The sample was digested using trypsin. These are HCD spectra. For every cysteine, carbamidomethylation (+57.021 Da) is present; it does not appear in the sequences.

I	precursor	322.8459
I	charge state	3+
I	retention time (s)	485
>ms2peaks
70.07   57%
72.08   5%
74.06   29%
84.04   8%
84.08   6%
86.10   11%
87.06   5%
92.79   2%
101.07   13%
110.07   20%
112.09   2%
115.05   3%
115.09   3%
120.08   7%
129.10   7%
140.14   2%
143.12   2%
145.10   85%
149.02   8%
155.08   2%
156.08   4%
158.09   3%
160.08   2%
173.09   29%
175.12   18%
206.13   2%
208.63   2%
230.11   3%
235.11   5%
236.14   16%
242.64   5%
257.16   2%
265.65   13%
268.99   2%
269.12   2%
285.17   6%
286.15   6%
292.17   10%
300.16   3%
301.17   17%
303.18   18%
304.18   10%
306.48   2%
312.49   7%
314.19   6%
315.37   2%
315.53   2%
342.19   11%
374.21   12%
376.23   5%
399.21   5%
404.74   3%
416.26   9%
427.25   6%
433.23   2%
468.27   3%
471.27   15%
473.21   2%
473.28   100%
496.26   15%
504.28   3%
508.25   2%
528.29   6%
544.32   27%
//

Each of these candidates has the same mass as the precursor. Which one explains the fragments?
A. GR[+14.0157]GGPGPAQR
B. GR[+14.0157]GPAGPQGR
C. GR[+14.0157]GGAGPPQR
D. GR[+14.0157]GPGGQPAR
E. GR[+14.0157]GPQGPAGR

Choice A, GR[+14.0157]GGPGPAQR.

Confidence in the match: firm
Peak identities:
m/z 70.07: immonium P
m/z 175.12: y1
m/z 303.18: y2
m/z 236.14: y4++
m/z 496.26: b6
m/z 471.27: y4
m/z 101.07: immonium Q
m/z 374.21: y3
m/z 342.19: b4
m/z 84.04: immonium Q-NH3
m/z 286.15: y2-NH3
m/z 285.17: b3
m/z 528.29: y5
m/z 158.09: y1-NH3
m/z 468.27: a6
m/z 112.09: immonium R-NH3
m/z 269.12: int(GGPG)